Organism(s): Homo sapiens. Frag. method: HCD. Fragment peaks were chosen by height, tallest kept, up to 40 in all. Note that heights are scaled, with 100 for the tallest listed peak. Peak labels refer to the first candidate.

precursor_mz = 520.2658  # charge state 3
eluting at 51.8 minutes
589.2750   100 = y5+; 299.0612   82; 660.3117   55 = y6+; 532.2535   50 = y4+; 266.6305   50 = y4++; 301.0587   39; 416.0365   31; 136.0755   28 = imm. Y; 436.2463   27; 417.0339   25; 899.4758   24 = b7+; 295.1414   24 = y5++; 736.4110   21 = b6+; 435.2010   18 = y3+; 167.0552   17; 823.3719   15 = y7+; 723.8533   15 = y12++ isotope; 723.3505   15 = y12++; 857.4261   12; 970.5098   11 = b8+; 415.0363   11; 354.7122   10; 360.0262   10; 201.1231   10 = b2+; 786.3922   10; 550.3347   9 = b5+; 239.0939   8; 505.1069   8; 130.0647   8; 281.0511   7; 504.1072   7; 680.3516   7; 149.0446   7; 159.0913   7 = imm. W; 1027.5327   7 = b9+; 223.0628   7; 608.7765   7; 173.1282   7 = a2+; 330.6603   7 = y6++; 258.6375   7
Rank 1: LSVHLWYAGPMER
Confidence: almost certain, 99%
Also possible: none in contention
Mods: none | Elemental formula: C72H107N19O18S | Calculated mass: 1557.7762 Da | Matched intensity: 58% | Species: Homo sapiens | Observed mass: 1557.776 Da